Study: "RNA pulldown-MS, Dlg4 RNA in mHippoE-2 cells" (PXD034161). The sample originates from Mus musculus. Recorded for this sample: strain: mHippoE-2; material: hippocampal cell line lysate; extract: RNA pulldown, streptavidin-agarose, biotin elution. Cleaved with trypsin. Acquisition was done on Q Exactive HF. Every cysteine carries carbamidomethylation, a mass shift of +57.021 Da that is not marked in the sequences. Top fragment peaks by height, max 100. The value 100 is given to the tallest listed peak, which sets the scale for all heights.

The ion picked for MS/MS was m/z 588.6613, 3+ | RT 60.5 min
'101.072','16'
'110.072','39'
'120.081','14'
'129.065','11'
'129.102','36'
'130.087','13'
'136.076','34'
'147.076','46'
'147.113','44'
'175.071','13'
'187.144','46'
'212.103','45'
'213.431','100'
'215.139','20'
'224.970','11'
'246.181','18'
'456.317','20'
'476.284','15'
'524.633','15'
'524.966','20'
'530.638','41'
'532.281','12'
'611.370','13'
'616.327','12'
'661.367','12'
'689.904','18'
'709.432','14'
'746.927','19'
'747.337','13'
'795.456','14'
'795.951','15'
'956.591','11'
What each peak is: 147.11 y1 +K | 246.18 y2 +V | 456.32 y4 +PL | 476.28 y9 2+ | 689.90 y14 2+ | 746.93 y15 2+ +N | 795.46 y16 2+ +P | 530.64 y16 3+ | 175.07 b2 +SS | 129.10 y1-H2O | 130.09 y1-NH3 | 147.08 a2 | 110.07 imm(H) | 795.95 y16 2+ iso1
Peptide call: SSPNSAIGVHSSLAPLVK
P(correct): 0.90
Runners-up: n/a
Elemental formula: C77H130N22O25; Calculated monoisotopic mass: 1762.9577 Da; Error: +2.4 ppm; Cleavages seen: 7 of 17; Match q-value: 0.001; Protein: TRPM8 channel-associated factor 1 (Tcaf1, Q8BNE1); Organism: Mus musculus; Measured neutral mass: 1762.962 Da